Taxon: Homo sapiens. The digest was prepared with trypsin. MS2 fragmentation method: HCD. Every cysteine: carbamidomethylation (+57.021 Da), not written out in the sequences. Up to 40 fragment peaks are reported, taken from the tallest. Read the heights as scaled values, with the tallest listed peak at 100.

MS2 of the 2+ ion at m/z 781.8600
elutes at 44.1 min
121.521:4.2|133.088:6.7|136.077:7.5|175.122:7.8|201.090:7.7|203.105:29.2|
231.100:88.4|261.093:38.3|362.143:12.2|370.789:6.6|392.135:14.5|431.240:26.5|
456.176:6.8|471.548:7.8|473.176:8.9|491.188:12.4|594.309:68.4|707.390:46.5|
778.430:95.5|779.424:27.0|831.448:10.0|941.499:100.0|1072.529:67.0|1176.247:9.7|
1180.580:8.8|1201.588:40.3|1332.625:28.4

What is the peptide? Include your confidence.
  TEMEMYAIYQQR [very strong, 99%]

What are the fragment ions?
136.08 Imm-Y | 175.12 y1 | 203.11 a2 | 231.10 b2 | 261.09 EM internal | 362.14 b3 | 392.14 MEM internal | 431.24 y3 | 473.18 b4-H2O | 491.19 b4 | 594.31 y4 | 707.39 y5 | 778.43 y6 | 941.50 y7 | 1072.53 y8 | 1201.59 y9 | 1332.63 y10